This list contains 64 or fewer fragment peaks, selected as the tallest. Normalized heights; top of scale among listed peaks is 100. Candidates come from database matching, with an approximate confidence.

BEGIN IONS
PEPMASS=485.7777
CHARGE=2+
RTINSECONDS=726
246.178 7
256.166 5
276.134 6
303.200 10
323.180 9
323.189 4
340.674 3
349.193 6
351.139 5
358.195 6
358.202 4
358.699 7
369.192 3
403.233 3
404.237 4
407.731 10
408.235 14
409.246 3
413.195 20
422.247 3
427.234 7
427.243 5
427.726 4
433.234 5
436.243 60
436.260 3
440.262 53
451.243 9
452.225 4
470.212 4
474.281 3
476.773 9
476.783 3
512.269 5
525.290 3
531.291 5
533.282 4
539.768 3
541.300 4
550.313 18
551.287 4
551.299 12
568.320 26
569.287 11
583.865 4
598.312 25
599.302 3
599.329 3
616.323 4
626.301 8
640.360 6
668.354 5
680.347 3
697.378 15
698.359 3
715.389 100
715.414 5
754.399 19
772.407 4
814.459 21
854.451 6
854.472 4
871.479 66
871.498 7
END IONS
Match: VGVFQHGKV, probability 99%
Molecular formula: C45H71N13O11
Mass error: +1.3 ppm
Explained intensity: 67%
Cleavages seen: 8 of 8
Observed mass: 969.541 Da
Order not fixed by the main ion series: none
Peak labels: y6 = 715.389, y8 = 871.479, y8++ = 436.243, y4 = 440.262, y5 = 568.320, y7 = 814.459, int(FQH) = 413.195, y5-NH3 = 551.299, y3 = 303.200, y7++ = 407.731, int(HGK) = 323.180, int(QHGK) = 451.243, precursor-H2O++ = 476.773, y2 = 246.178, b8++ = 427.234, a6 = 640.360, int(FQ) = 276.134, y6++ = 358.195, y8-NH3 = 854.451, b5 = 531.291, b6 = 668.354, b3 = 256.166, y8-NH3++ = 427.726, int(FQHG) = 470.212, b4 = 403.233, y6-NH3 = 698.359

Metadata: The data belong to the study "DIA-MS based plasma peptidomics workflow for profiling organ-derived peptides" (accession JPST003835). The material is from Mus musculus. Recorded for this sample: material: plasma; extract: endogenous peptide extract. Take into account that no protease digestion was applied to these peptides. Which instrument? timsTOF HT.